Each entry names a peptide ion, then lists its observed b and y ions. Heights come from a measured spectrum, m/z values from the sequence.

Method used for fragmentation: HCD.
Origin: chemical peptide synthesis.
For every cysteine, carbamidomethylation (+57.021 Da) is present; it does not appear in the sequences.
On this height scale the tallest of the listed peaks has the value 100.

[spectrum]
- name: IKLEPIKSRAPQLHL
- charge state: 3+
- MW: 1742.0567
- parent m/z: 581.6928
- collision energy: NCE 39
 Product m/z       I(rel)   assignment
    132.1019           10           y1
    242.1863           29           b2
    269.1608          100           y2
    355.2704           13           b3
    382.2449           10           y3
    484.3130            3           b4
    510.3035            2           y4
    525.3143           10        y9 2+
    581.8564            5       y10 2+
    607.3562           13           y5
    630.3828           54       y11 2+
    678.3933            4           y6
    681.4168            7       b12 2+
    694.9041           11       y12 2+
    751.4461            8       y13 2+
    815.4936            5       y14 2+
    834.4944            5           y7
    921.5265           20           y8
   1049.6215           24           y9
   1162.7054           10          y10
   1259.7583           29          y11
   1388.8009            2          y12

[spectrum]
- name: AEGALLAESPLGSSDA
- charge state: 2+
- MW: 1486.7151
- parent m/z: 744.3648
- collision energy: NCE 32
 Product m/z       I(rel)   assignment
    201.0870           28           b2
    205.0819           46           y2
    258.1085           66           b3
    292.1139           27           y3
    329.1456           46           b4
    379.1460            7           y4
    436.1674           18           y5
    442.2296           63           b5
    549.2515            7           y6
    555.3137           37           b6
    626.3508           17           b7
    646.3043          100           y7
    733.3363           55           y8
    755.3934           13           b8
    842.4254           13           b9
    939.4782           10          b10

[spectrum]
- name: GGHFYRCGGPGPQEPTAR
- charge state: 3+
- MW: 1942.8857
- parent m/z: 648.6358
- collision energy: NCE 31
 Product m/z       I(rel)   assignment
    115.0502            1           b2
    175.1190            7           y1
    222.6319            1        y4 2+
    246.1561            2           y2
    252.1091           35           b3
    347.2037            1           y3
    359.6746            3        b6 2+
    399.1775            8           b4
    399.7089           18        y7 2+
    428.2196            2        y8 2+
    439.6899            3        b7 2+
    444.2565           33           y4
    468.2007            1        b8 2+
    476.7460           21        y9 2+
    496.7114           15        b9 2+
    505.2567            3       y10 2+
    545.2378            6       b10 2+
    562.2408            2           b5
    573.2991           12           y5
    573.7485           18       b11 2+
    613.7828            1       y12 2+
    622.2749            2       b12 2+
    686.3042            8       b13 2+
    691.8333           11       y13 2+
    701.3577            8           y6
    718.3420            1           b6
    750.8255           11       b14 2+
    773.3650           55       y14 2+
    798.4105           21           y7
    846.8992          100       y15 2+
    855.4319           18           y8
    878.3726            2           b7
    885.3943            1       b17 2+
    915.4286            2       y16 2+
    935.3941            3           b8
    952.4847            6           y9
    992.4155           17           b9
   1009.5061            3          y10
   1066.5276            2          y11
   1146.4897            9          b11
   1226.5582            2          y12
   1371.6011            1          b13

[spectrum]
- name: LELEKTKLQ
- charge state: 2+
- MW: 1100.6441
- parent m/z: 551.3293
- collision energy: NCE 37
 Product m/z       I(rel)   assignment
    147.0764           45           y1
    243.1339          100           b2
    260.1605           18           y2
    309.2027            3        y5 2+
    356.2180           11           b3
    373.7240            4        y6 2+
    388.2554           22           y3
    421.7527            3        b7 2+
    430.2660           18        y7 2+
    485.2606            3           b4
    489.3031           32           y4
    494.7873            9        y8 2+
    613.3555            2           b5
    617.3981           42           y5
    714.4033            7           b6
    746.4407           30           y6
    842.4982           12           b7
    859.5247           27           y7
    955.5823            3           b8
    988.5673            7           y8